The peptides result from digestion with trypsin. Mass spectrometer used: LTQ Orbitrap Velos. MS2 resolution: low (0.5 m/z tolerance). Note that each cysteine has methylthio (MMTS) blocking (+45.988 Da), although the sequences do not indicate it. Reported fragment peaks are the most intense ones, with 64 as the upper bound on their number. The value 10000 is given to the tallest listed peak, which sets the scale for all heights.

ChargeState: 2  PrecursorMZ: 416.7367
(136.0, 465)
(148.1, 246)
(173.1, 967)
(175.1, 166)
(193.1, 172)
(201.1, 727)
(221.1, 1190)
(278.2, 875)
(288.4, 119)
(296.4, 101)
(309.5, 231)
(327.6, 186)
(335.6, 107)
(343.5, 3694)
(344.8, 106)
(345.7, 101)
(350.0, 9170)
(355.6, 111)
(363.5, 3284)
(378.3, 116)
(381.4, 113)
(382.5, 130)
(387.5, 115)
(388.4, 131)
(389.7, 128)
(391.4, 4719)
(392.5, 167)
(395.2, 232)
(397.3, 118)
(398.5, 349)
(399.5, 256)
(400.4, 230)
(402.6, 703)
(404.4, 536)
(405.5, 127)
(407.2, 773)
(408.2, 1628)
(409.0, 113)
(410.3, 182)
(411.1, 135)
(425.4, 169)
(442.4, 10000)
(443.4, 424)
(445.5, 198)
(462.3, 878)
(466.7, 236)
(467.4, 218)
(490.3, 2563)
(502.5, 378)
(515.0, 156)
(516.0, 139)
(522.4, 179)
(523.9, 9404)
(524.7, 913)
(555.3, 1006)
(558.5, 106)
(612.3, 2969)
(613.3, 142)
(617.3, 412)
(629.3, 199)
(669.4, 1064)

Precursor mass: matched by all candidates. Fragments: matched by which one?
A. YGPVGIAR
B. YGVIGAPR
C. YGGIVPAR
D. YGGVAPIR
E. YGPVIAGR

Answer C: YGGIVPAR.

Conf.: confident, 99%
Marked peaks:
- b2, 221.1
- b3 or y5++, 278.2
- y3, 343.5
- b4, 391.4
- b4 M+1, 392.5
- y4, 442.4
- y4 M+1, 443.4
- a5, 462.3
- b5, 490.3
- y5, 555.3
- y6, 612.3
- y6 M+1, 613.3
- y7, 669.4